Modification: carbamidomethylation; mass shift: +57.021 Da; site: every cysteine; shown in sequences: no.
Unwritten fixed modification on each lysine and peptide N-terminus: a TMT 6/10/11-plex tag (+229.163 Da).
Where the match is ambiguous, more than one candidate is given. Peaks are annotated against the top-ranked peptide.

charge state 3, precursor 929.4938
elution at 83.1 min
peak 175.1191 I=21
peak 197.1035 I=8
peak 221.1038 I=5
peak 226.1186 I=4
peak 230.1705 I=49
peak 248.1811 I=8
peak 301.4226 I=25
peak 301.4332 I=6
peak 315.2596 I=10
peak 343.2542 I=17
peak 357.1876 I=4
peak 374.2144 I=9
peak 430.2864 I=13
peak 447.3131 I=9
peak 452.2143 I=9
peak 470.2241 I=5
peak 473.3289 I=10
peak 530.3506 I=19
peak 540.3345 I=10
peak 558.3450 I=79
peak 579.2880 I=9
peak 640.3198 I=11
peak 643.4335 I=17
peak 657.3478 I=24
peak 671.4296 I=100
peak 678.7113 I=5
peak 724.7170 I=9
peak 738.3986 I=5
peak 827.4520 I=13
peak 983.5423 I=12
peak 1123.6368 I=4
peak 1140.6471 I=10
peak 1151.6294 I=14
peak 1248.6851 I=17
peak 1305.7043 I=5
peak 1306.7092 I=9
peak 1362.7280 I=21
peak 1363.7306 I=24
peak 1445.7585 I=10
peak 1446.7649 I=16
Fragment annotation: 175.1191 (y1 +R) | 374.2144 (y3 +AQ) | 657.3478 (y5 +PW) | 827.4520 (y7 +GL) | 983.5423 (y9 +GV) | 1151.6294 (y11 +PA) | 1248.6851 (y12 +P) | 1305.7043 (y13 +G) | 1362.7280 (y14 +G) | 343.2542 (b1 +L) | 430.2864 (b2 +S) | 558.3450 (b3 +Q) | 671.4296 (b4 +L) | 1140.6471 (b9) | 357.1876 (y3-NH3) | 640.3198 (y5-NH3) | 1445.7585 (y15-CH4SO) | 540.3345 (b3-H2O) | 315.2596 (a1) | 530.3506 (a3) | 643.4335 (a4) | 226.1186 (PAG internal) | 470.2241 (PPTSS internal) | 230.1705 (intact tag) | 1363.7306 (y14 M+1) | 1446.7649 (y15-CH4SO M+1)
Matches:
1. LSQLPPTSSHM[Oxidation]GGPPAGVGLPWAQR (confident, 99%)
Calculated mass: 2785.4537 Da
Matched intensity: 82%
Protein: IQ motif and SEC7 domain-containing protein 2 (Iqsec2, Q5DU25)
Position in protein: 261-285
Observed mass: 2785.460 Da

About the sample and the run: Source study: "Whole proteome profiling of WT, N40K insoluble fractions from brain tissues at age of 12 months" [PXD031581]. Species: Mus musculus. Proteolytic enzyme: trypsin. Instrument and fragmentation method: Q Exactive HF, HCD.